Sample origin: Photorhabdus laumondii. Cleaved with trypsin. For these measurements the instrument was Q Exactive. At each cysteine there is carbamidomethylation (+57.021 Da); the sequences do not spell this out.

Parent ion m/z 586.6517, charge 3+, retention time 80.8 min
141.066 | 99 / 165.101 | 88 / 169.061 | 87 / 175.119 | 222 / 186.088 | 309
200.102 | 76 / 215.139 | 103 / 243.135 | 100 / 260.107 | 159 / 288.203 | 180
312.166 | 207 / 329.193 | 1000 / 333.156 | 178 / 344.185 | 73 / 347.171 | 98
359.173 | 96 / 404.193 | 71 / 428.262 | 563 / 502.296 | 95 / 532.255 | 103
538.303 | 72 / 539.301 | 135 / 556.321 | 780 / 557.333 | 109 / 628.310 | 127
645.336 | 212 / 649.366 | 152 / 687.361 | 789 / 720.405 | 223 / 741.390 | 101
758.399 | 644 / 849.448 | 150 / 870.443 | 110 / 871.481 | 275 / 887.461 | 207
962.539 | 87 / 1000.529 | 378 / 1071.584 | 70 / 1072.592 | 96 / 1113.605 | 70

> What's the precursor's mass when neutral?
In daltons, 1756.933, from (m/z − 1.00728) × 3.

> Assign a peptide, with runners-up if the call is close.
  ANFAQLIELAMQVPGR 0.99

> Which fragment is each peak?
y3 at 329.193, y6 at 687.361, y5 at 556.321, y4 at 428.262, b2 at 186.088, y8 at 871.481, y1 at 175.119, b6 at 645.336, y3-NH3 at 312.166, b8 at 887.461, b3 at 333.156, int MQ at 260.107, b6-NH3 at 628.310, b8-NH3 at 870.443, y5 13C at 557.333, int IE-CO at 215.139, b5 at 532.255, b7-NH3 at 741.390, int IE at 243.135, int FAQ at 347.171, int MQV at 359.173, y3(2+) at 165.101, b2-NH3 at 169.061, int AQ at 200.102, y6(2+) at 344.185, b4 at 404.193, y10 at 1113.605, b10 at 1071.584
Looks chimeric with: AATILAEQLEAFVDLR, charge 3, m/z 587.32; its peaks: y2 at 288.203, y4 at 502.296, y5 at 649.366, y6 at 720.405, y7 at 849.448, y8 at 962.539